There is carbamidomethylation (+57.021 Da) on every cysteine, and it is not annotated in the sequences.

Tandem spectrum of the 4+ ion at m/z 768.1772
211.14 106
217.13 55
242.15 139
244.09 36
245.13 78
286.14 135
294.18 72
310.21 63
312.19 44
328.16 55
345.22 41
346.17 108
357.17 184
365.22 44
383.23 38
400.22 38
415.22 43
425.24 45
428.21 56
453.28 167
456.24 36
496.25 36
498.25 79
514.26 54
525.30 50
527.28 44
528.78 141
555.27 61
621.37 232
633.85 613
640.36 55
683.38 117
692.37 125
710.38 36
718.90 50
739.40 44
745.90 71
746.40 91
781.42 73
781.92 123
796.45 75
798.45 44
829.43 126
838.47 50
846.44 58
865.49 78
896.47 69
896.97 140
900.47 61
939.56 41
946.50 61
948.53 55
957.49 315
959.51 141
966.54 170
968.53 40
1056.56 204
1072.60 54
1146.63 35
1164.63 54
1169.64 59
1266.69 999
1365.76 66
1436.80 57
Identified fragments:
1266.69: y12
633.85: y12²⁺
957.49: y9
621.37: b7
1056.56: y10
357.17: int(LADG)
966.54: b10
453.28: b5
528.78: y10²⁺
242.15: int(GLA)
286.14: int(DGL)
829.43: y7
692.37: y6
683.38: y13²⁺
346.17: int(PFT)
211.14: int(PI)
498.25: int(PTLAD)
865.49: b9
245.13: int(PF)
294.18: int(PVP)
1365.76: y13
310.21: int(VPI)
555.27: int(PTLADG)
900.47: y8
1169.64: y11
1436.80: y14
328.16: int(PFT-H2O)
948.53: b10-H2O
217.13: int(PF-CO)
1164.63: b12
514.26: int(PAPFT)
718.90: y14²⁺
312.19: int(PTL)
365.22: int(PVPA)
415.22: y7²⁺
345.22: y3
383.23: int(PTLA)
244.09: int(ADG)
710.38: y14-NH3²⁺
1146.63: b12-H2O
Peptide call: AGKPVPAPFTPTLADGLAVPIVGAHAFEVAR [0.99]
Formula: C143H225N37O38; Calculated monoisotopic mass: 3068.6811 Da; Mass error: -0.5 ppm; Share of listed intensity explained: 77%; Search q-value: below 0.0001; Organism: Phaeodactylum tricornutum; Order taken from the database: A1-V5, P6-A7, P8-F9, P11-T12, L13-L17, A26-E28, V29-R31

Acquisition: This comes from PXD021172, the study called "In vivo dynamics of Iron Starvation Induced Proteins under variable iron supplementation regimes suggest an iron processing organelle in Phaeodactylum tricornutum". The sample was sourced from Phaeodactylum tricornutum. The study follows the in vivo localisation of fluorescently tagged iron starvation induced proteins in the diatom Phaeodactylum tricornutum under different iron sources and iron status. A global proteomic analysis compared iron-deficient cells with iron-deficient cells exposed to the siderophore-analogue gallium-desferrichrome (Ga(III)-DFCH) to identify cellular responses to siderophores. Conditions of this sample: material: cells. The peptides come from proteins digested with trypsin. MS used: Q Exactive Plus.